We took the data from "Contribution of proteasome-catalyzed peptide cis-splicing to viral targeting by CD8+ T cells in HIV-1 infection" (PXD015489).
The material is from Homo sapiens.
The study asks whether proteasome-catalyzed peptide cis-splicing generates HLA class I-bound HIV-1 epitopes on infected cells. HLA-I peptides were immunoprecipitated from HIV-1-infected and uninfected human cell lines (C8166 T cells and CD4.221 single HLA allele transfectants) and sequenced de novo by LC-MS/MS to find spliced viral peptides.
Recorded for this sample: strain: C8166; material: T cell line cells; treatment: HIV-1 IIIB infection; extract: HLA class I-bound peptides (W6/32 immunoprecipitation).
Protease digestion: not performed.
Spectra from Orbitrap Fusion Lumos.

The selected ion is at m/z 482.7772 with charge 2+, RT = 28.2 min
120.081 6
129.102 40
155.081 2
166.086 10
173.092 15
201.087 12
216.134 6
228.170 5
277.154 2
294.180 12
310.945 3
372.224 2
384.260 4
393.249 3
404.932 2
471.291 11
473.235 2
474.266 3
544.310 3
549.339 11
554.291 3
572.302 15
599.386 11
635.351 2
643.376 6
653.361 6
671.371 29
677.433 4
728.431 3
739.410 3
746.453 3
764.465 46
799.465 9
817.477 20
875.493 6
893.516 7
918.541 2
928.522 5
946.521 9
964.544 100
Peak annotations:
166.086  y1
294.180  y2
393.249  y3
549.339  y5
677.433  y6
764.465  y7
201.087  b2
473.235  b5
572.302  b6
671.371  b7
799.465  b8
277.154  y2-NH3
746.453  y7-H2O
875.493  y8-H2O
554.291  b6-H2O
653.361  b7-H2O
173.092  a2
544.310  a6
643.376  a7
474.266  precursor-NH3^2
964.544  precursor
216.134  SK internal
228.170  VK internal
372.224  SKGV internal
384.260  KGVV internal
120.081  imm(F)
Peptide call: AESKGVVKF
How sure: near certain, 99%
Theoretical neutral mass: 963.5389 Da
Share of listed intensity explained: 73%
Backbone bonds with an ion: 7 of 8
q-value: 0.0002
Source protein: Solute carrier family 12 member 2 (SLC12A2, P55011)
Protein positions: 277-285
Taxon: Homo sapiens
Observed mass: 963.540 Da